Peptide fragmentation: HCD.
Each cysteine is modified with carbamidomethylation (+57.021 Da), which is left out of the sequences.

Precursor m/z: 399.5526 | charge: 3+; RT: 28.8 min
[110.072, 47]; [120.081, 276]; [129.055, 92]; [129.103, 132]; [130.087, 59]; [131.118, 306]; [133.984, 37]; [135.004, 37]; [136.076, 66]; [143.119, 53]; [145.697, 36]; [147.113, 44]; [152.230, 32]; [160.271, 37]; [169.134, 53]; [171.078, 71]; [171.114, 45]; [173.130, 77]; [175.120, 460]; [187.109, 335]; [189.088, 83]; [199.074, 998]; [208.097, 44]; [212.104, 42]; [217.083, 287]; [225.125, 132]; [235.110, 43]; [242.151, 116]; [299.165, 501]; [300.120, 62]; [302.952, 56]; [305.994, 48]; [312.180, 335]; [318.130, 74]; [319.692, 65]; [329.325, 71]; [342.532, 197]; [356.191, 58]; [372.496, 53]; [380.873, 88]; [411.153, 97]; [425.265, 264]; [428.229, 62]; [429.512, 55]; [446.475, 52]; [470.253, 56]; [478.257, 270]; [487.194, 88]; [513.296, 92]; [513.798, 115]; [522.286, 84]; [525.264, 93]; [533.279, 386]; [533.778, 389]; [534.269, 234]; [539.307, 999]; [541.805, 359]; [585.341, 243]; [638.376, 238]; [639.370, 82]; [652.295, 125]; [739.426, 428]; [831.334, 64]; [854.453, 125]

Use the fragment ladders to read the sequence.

Precursor m/z 399.5526 at 3+ works out to 1195.636 Da neutral mass.

From a start of water plus a proton (19.018), the y ions read from the C-terminal end:
y1 175.120: +156.102 = R
y2 312.180: +137.060 = H
y3 425.265: +113.085 = L/I
y4 539.307: +114.042 = N
y5 638.376: +99.069 = V
y6 739.426: +101.050 = T
y7 854.453: +115.027 = D
What is left from the last y ion to MH+: 342.19 = perhaps R + W (order unknown)

What the steps support is [342.19 Da]DTVNLHR; they leave the rest open. Each L may be isoleucine.

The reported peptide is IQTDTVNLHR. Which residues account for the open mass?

IQT weighs 342.190, for the gap of 342.19.
Total: 1195.631 Da calculated, 1195.636 Da from the precursor.

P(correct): 0.99
Ion assignments: [(539.307, "y4"), (175.120, "y1"), (739.426, "y6"), (533.778, "y9-H2O²⁺ M+1"), (533.279, "y9-H2O²⁺"), (312.180, "y2"), (478.257, "y8²⁺"), (425.265, "y3"), (638.376, "y5"), (225.125, "b2-NH3"), (854.453, "y7"), (242.151, "b2"), (522.286, "y4-NH3"), (318.130, "internal TDT"), (319.692, "y5²⁺"), (300.120, "internal TDT-H2O"), (110.072, "Imm-H")]